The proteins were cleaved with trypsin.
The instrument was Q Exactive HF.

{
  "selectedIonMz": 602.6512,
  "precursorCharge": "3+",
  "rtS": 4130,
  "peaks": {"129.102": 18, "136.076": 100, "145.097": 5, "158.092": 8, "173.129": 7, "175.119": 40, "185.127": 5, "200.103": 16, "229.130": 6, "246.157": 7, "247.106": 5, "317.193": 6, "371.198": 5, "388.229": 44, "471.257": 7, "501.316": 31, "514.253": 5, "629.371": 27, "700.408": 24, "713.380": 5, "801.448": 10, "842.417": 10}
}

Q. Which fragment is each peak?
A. 175.119 = y1 +R, 246.157 = y2 +A, 317.193 = y3 +A, 388.229 = y4 +A, 501.316 = y5 +L, 629.371 = y6 +Q, 700.408 = y7 +A, 801.448 = y8 +T, 471.257 = b5, 713.380 = b7 +LE, 842.417 = b8 +E, 158.092 = y1-NH3, 229.130 = y2-NH3, 371.198 = y4-NH3, 185.127 = internal AL, 200.103 = internal AQ, 136.076 = imm(Y)

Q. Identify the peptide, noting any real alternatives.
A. {"KAEAALEEYTAQLAAAR": "almost certain, 99%"}

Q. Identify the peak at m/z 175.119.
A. m/z: 175.119 | Ion: y1 | Description: the last residue (R), charge 1+

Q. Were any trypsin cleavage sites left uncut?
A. It contains 1, located after K1.

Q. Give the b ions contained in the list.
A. b5, b7 and b8.

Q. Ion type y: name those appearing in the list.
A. y1, y2, y3, y4, y5, y6, y7 and y8.